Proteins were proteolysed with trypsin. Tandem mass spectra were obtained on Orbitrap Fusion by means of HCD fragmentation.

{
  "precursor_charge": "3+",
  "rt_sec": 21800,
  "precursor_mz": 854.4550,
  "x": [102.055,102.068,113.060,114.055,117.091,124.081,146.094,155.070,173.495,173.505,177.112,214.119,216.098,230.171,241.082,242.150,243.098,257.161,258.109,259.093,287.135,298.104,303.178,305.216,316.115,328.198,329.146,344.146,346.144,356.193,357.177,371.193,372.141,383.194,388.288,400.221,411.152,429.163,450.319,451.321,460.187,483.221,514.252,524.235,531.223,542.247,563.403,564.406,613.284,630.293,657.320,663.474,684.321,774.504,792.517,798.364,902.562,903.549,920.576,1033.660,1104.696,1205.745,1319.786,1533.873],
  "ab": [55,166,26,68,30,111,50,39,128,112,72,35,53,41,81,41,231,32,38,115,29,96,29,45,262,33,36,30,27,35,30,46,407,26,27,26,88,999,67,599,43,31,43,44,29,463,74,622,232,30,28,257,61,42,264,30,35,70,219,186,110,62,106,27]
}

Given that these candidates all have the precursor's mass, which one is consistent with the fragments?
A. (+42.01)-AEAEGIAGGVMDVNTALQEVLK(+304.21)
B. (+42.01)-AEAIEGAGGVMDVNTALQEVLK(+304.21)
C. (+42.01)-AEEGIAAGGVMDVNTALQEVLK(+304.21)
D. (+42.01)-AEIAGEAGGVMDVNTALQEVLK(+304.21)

The answer is C. Matching the b and y ions to the spectrum gives 15 for A, 15 for B, 18 for C and 15 for D.

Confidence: secure, 99%
Fragment assignments: 451.321: y1, 564.406: y2, 663.474: y3, 792.517: y4, 920.576: y5, 1033.660: y6, 1104.696: y7, 1205.745: y8, 1319.786: y9, 1533.873: y11, 114.055: b1, 243.098: b2, 372.141: b3, 429.163: b4, 542.247: b5, 613.284: b6, 684.321: b7, 798.364: b9, 774.504: y4-H2O, 902.562: y5-H2O, 903.549: y5-NH3, 411.152: b4-H2O, 524.235: b5-H2O, 344.146: a3, 514.252: a5, 214.119: int(VN), 216.098: int(NT), 241.082: int(EE-H2O), 242.150: int(LQ), 258.109: int(QE), 259.093: int(EE), 287.135: int(NTA), 298.104: int(EEG-H2O), 316.115: int(EEG), 329.146: int(DVN), 346.144: int(VMD), 357.177: int(QEV), 371.193: int(LQE), 400.221: int(NTAL), 460.187: int(MDVN), 102.055: imm. E, 305.216: whole tag